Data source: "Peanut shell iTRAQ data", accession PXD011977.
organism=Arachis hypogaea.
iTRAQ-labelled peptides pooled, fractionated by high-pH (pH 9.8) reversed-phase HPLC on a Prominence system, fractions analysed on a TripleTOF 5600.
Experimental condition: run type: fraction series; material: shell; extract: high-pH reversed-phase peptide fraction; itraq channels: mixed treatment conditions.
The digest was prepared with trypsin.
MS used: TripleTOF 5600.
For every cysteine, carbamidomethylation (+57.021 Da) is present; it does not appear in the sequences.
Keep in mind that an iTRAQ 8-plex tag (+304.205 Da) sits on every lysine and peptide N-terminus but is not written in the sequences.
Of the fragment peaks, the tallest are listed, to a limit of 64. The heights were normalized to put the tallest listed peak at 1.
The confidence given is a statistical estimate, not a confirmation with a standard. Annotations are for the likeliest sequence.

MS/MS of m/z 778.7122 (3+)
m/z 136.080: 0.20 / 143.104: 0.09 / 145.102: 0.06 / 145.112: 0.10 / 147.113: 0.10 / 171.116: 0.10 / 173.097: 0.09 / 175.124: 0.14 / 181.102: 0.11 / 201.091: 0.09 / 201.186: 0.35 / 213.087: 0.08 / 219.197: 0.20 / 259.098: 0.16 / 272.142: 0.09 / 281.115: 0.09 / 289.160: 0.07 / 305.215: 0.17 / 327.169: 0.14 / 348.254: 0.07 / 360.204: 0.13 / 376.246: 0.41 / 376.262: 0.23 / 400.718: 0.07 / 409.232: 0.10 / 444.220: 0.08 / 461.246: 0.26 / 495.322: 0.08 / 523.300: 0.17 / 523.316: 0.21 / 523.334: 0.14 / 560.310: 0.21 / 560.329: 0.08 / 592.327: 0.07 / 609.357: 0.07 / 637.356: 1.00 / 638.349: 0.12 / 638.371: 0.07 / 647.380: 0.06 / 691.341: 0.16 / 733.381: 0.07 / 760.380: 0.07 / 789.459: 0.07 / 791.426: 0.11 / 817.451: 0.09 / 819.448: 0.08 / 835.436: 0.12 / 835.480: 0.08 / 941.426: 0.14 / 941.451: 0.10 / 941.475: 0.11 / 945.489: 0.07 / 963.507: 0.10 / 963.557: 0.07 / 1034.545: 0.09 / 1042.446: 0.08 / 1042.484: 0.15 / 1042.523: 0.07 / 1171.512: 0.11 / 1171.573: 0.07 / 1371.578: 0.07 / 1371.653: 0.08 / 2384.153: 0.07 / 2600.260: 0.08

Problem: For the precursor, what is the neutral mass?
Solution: 2333.115 Da, where the mass equals 3 times (m/z − 1.00728).

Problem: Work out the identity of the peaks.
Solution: 289.160 (y2), 360.204 (y3), 461.246 (y4), 560.310 (y5), 691.341 (y6), 941.451 (y8), 1042.484 (y9), 1171.512 (y10), 376.246 (b1), 523.316 (b2), 637.356 (b3), 963.507 (b6), 1034.545 (b7), 444.220 (y4-NH3), 272.142 (y5-NH3^2), 760.380 (y7-H2O), 817.451 (b5-H2O), 945.489 (b6-H2O), 348.254 (a1), 495.322 (a2), 609.357 (a3)

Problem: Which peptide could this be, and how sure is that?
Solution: AFNPTQAEETYSMVTANR (confidence 0.99)

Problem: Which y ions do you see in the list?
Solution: y2, y3, y4, y5, y6, y8, y9 and y10.

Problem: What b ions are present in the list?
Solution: b1, b2, b3, b6 and b7.

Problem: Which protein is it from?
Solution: Photosystem II D2 protein (DS421_19g655850, A0A6B9V8M8), residues 235 to 252 (other genes whose proteins hold it: 6).